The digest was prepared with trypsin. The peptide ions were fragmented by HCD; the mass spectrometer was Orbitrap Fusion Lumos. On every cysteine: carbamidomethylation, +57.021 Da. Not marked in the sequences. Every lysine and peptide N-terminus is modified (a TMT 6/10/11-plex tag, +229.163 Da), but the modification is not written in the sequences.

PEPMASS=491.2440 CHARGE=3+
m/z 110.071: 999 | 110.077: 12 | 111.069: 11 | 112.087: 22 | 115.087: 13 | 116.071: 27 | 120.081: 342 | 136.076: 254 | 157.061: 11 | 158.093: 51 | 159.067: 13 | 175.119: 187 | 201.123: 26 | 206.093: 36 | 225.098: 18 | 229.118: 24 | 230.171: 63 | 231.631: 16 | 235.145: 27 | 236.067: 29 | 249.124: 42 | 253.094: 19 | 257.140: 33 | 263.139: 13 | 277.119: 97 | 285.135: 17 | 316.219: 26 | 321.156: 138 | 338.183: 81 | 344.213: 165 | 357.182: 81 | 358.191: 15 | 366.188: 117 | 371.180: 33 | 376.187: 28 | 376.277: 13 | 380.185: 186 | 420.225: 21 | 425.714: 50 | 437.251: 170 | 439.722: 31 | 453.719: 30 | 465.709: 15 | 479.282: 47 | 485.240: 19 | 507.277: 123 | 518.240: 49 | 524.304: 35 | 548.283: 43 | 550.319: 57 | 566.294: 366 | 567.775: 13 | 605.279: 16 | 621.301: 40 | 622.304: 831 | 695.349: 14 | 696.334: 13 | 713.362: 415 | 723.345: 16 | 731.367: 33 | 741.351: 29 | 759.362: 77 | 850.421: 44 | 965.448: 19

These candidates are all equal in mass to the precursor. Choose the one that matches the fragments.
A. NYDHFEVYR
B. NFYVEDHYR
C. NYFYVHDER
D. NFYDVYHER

Answer: A

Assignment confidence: 99%
Fragment ions: 110.071 = imm. H, 112.087 = imm. R-NH3, 120.081 = imm. F, 136.076 = imm. Y, 158.093 = y1-NH3, 175.119 = y1, 201.123 = int. EV-CO, 225.098 = int. DH-CO, 229.118 = int. EV, 230.171 = tag ion, 235.145 = int. VY-CO, 249.124 = int. FE-CO, 253.094 = int. DH, 257.140 = int. HF-CO, 263.139 = int. VY, 277.119 = int. FE, 285.135 = int. HF, 316.219 = a1, 321.156 = y2-NH3, 338.183 = y2, 344.213 = b1, 357.182 = y5++, 371.180 = b4-H2O++, 376.187 = int. FEV, 380.185 = b4++, 420.225 = y3-NH3, 425.714 = y6++, 437.251 = y3, 453.719 = b5++, 479.282 = a2, 485.240 = precursor-H2O+++, 507.277 = b2, 518.240 = b6++, 548.283 = y4-H2O, 566.294 = y4, 567.775 = b7++, 605.279 = b3-NH3, 622.304 = b3, 695.349 = y5-H2O, 696.334 = y5-NH3, 713.362 = y5, 731.367 = a4, 741.351 = b4-H2O, 759.362 = b4, 850.421 = y6, 965.448 = y7